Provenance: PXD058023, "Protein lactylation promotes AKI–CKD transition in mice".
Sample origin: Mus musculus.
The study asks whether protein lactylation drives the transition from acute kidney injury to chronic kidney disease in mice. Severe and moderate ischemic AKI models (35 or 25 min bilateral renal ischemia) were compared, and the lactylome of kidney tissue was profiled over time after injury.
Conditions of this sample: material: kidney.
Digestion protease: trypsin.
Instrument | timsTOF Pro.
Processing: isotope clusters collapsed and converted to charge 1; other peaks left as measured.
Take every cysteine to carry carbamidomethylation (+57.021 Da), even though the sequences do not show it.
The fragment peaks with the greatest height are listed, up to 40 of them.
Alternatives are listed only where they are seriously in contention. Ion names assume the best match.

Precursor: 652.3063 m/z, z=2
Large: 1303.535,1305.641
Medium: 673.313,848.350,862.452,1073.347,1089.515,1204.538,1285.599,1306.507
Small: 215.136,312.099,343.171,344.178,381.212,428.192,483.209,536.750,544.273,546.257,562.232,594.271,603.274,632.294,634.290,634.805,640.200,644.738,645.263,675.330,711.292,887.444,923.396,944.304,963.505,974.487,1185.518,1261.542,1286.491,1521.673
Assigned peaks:
mz,ion
381.212,y3+
536.750,y8-NH3++
544.273,y4+
673.313,y5+
887.444,y6+
923.396,b7+
974.487,y7+
1089.515,y8+
1204.538,y9+
Peptide: VDDSK[+86.0368]EYFSK (prob. 90%)
PTMs: hydroxyisobutyrylation on K5 | Precursor mass error: +0.1 ppm | Matched intensity: 18% | Backbone bonds with an ion: 7 of 9 | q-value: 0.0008 | Protein match: Peroxiredoxin-2 (Prdx2, Q61171) | Residues: 187-196 | Species: Mus musculus | Termini: one end was not made by the enzyme | Residues the ladder does not order: F8-K10